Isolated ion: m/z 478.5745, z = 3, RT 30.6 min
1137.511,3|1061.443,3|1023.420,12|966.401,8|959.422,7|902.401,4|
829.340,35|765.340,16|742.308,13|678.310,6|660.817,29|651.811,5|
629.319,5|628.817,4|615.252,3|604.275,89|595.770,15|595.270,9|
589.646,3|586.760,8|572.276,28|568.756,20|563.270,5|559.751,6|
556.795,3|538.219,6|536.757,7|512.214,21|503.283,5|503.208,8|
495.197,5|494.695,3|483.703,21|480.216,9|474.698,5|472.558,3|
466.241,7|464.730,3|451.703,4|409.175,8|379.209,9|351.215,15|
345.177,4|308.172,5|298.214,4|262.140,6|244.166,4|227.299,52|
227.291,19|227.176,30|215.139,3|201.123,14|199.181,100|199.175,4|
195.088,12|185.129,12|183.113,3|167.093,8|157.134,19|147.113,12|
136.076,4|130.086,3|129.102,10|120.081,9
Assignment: IIALGHSGFEM(+15.99)DK [confident]
Modified residues: oxidation on M11 | Calculated monoisotopic mass: 1432.7021 Da | Mass error: -0.3 ppm | Matched intensity: 77% | Bond coverage: 11 of 12 | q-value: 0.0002 | Protein match: 5'-nucleotidase (NT5E, P21589) | Observed mass: 1432.702 Da | Order not fixed by the main ion series: G8-F9
What each peak is:
1137.511,3 unknown|1061.443,3 unknown|1023.420,12 y9|966.401,8 y8|959.422,7 y9-CH4SO|902.401,4 y8-CH4SO|
829.340,35 y7|765.340,16 y7-CH4SO|742.308,13 y6|678.310,6 y6-CH4SO|660.817,29 y12++|651.811,5 y12-H2O++|
629.319,5 y12-CH4SO++ iso1|628.817,4 y12-CH4SO++|615.252,3 unknown|604.275,89 y11++|595.770,15 unknown|595.270,9 y11-H2O++|
589.646,3 unknown|586.760,8 unknown|572.276,28 y11-CH4SO++|568.756,20 y10++|563.270,5 unknown|559.751,6 y10-H2O++|
556.795,3 unknown|538.219,6 y4|536.757,7 y10-CH4SO++|512.214,21 y9++|503.283,5 unknown|503.208,8 y9-H2O++|
495.197,5 unknown|494.695,3 unknown|483.703,21 y8++|480.216,9 y9-CH4SO++|474.698,5 y8-H2O++|472.558,3 unknown|
466.241,7 unknown|464.730,3 unknown|451.703,4 y8-CH4SO++|409.175,8 y3|379.209,9 internal ALGH|351.215,15 unknown|
345.177,4 y3-CH4SO|308.172,5 internal LGH|298.214,4 b3|262.140,6 y2|244.166,4 unknown|227.299,52 unknown|
227.291,19 unknown|227.176,30 b2|215.139,3 unknown|201.123,14 unknown|199.181,100 a2|199.175,4 unknown|
195.088,12 internal GH|185.129,12 internal IA|183.113,3 unknown|167.093,8 internal GH-CO|157.134,19 internal IA-CO|147.113,12 y1|
136.076,4 unknown|130.086,3 y1-NH3|129.102,10 y1-H2O|120.081,9 imm F

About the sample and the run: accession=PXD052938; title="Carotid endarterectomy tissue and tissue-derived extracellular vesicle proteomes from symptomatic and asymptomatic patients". The sample material stems from Homo sapiens. Tissue was pulverised and extracted in RIPA buffer. EVs were isolated by collagenase digestion, size exclusion chromatography and density gradient ultracentrifugation. Digestion used the PreOmics iST kit (Lys-C/trypsin). Label-free LC-MS/MS was run on an Orbitrap Exploris 480. enzyme=trypsin. The measurements used Orbitrap Exploris 480 as the mass spectrometer and HCD for fragmentation.